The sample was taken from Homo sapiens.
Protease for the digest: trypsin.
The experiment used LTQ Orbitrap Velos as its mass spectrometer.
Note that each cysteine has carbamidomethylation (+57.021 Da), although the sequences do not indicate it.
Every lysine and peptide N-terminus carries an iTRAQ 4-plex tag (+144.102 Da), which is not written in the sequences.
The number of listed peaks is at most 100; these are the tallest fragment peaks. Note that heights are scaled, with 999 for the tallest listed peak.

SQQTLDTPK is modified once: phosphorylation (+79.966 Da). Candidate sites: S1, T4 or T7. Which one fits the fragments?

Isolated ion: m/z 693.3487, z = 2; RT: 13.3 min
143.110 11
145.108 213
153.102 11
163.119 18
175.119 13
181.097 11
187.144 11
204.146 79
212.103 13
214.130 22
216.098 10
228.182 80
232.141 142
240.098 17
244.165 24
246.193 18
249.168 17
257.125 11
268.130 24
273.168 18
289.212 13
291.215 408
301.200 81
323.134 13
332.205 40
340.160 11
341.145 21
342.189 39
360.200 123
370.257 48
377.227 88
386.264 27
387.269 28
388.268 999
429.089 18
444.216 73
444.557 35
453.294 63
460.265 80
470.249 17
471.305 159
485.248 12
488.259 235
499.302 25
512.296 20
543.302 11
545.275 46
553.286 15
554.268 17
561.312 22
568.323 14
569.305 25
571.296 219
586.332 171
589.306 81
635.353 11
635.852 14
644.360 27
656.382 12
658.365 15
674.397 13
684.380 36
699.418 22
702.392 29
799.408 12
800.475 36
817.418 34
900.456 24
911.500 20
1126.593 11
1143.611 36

T7, not T4, is consistent with b4 at 589.306, b5 at 702.392 and b6 at 817.418. b1 at 232.141, b2 at 360.200 and b3 at 488.259: consistent with T7, not with S1. The peptide is SQQTLDT(+79.97)PK; the site is T7.

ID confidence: 99%
Assigned peaks:
| m/z | ion |
|---|---|
| 388.268 | y2 |
| 291.215 | y1 |
| 488.259 | b3 |
| 571.296 | b4-H2O |
| 145.108 | whole tag |
| 586.332 | y4-H3PO4 |
| 471.305 | y3-H3PO4 |
| 232.141 | b1 |
| 360.200 | b2 |
| 589.306 | b4 |
| 460.265 | a3 |
| 204.146 | a1 |
| 370.257 | y2-H2O |
| 332.205 | a2 |
| 342.189 | b2-H2O |
| 684.380 | b5-H2O |
| 817.418 | b6 |
| 702.392 | b5 |
| 644.360 | precursor-H3PO4^2 |
| 900.456 | b7-H3PO4 |
| 561.312 | a4 |
| 699.418 | y5-H3PO4 |
| 470.249 | b3-H2O |
| 674.397 | a5 |
| 799.408 | b6-H2O |
| 257.125 | internal-QQ |